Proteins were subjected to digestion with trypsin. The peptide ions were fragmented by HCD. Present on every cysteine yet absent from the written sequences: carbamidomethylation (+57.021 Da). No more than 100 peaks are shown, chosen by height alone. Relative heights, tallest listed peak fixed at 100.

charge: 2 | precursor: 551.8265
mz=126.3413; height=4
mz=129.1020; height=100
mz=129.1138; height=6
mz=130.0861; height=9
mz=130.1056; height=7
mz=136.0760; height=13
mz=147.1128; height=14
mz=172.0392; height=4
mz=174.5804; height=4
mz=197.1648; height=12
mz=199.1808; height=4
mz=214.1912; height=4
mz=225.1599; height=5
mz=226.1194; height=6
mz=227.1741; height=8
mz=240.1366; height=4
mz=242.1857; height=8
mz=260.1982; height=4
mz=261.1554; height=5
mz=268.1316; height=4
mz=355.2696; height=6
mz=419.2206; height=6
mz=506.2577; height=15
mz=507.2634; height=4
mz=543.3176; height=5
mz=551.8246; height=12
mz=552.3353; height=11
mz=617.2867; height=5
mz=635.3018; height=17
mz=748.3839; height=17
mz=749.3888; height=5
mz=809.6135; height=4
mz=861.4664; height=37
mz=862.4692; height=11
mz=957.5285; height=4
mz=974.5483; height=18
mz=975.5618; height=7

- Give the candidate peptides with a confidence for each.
  KLLIESGTNK
Confidence: confident
Also possible: none found

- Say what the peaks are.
  129.1020,y1-H2O
130.0861,y1-NH3
130.1056,y1-H2O iso1
147.1128,y1
199.1808,LL-CO internal
214.1912,a2
225.1599,b2-NH3
227.1741,LL internal
242.1857,b2
261.1554,y2
355.2696,b3
419.2206,y4
506.2577,y5
507.2634,y5 iso1
543.3176,precursor-NH3^2
551.8246,precursor^2
617.2867,y6-H2O
635.3018,y6
748.3839,y7
749.3888,y7 iso1
861.4664,y8
862.4692,y8 iso1
957.5285,y9-NH3
974.5483,y9